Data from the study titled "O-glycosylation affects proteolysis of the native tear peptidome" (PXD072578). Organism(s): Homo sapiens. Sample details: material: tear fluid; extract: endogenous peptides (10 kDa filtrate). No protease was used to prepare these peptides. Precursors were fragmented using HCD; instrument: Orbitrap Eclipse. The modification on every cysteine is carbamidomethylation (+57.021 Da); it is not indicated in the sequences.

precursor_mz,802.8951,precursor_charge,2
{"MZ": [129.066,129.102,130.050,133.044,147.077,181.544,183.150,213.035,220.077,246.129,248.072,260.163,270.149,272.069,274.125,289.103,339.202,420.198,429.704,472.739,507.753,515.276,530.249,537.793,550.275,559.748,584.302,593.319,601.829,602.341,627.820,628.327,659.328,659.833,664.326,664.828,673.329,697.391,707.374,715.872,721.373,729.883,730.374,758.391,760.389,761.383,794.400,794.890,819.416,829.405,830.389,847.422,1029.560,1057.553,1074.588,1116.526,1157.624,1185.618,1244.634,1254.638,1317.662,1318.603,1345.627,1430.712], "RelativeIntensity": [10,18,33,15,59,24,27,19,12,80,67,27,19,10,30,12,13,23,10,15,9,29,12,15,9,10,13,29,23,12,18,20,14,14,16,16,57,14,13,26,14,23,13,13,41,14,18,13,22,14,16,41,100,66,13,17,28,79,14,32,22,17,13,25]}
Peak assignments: 147.077: y1 +Q | 260.163: y2 +I | 420.198: y3 +C | 758.391: y6 +PIQ | 1244.634: y10 | 248.072: b2 +SC | 760.389: b6 | 847.422: b7 +S | 472.739: b8 2+ +P | 1057.553: b9 +I | 1185.618: b10 +Q | 593.319: b10 2+ | 1345.627: b11 +C | 673.329: b11 2+ | 729.883: b12 2+ +I | 129.066: y1-H2O | 130.050: y1-NH3 | 550.275: y9-NH3 2+ | 628.327: b5-NH3 | 829.405: b7-H2O | 830.389: b7-NH3 | 584.302: b10-H2O 2+ | 664.326: b11-H2O 2+ | 220.077: a2 | 1029.560: a9 | 1157.624: a10 | 794.400: precursor-NH3 2+ | 246.129: internal CI-CO | 274.125: internal CI | 133.044: immonium C(cam) | 664.828: b11-H2O 2+ iso1
Putative peptide: SCIKRDSPIQCIQ
Confidence: 99%
Molecular formula: C65H113N21O22S2
Calculated monoisotopic mass: 1603.7810 Da
Intensity explained: 64%
Bonds covered: 9 of 12
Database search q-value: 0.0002
Protein match: Lactotransferrin (LTF, P02788)
Location: 54-66
Measured neutral mass: 1603.776 Da